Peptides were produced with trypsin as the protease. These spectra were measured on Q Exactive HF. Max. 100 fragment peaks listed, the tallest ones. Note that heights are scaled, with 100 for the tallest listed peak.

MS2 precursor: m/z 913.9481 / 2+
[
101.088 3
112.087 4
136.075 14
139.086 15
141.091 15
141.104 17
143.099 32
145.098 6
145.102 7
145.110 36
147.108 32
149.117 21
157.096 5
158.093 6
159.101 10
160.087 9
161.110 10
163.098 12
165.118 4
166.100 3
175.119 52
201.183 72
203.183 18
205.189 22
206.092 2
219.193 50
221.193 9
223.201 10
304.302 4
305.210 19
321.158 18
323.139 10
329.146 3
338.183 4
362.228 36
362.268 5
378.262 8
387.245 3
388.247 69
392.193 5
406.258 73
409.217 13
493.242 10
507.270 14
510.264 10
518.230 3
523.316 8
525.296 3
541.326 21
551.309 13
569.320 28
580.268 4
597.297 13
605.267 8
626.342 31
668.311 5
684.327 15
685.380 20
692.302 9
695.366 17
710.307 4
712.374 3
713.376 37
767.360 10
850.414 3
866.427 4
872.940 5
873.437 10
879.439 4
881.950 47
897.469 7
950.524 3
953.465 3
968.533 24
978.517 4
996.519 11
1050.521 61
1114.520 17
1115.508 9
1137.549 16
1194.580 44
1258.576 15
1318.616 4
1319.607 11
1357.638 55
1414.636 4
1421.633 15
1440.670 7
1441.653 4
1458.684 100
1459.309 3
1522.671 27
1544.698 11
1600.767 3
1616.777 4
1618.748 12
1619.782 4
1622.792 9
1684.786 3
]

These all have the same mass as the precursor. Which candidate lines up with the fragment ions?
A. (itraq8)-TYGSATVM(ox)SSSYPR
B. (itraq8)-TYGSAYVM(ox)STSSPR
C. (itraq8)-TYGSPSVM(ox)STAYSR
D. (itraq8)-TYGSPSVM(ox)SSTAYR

Answer: D

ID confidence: 99%
Peak identities:
175.119 → y1
338.183 → y2
409.217 → y3
510.264 → y4
597.297 → y5
684.327 → y6
1114.520 → y10
1258.576 → y12
1421.633 → y13
406.258 → b1
569.320 → b2
626.342 → b3
713.376 → b4
897.469 → b6
996.519 → b7
158.093 → y1-NH3
321.158 → y2-NH3
392.193 → y3-NH3
493.242 → y4-NH3
580.268 → y5-NH3
953.465 → y9-CH4SO
1050.521 → y10-CH4SO
1137.549 → y11-CH4SO
1357.638 → y13-CH4SO
551.309 → b2-H2O
695.366 → b4-H2O
879.439 → b6-H2O
978.517 → b7-H2O
378.262 → a1
541.326 → a2
685.380 → a4
968.533 → a7
881.950 → precursor-CH4SO²⁺
329.146 → int(GSPS)
518.230 → int(PSVM(ox)S)
112.087 → immonium R-NH3
136.075 → immonium Y
305.210 → tag ion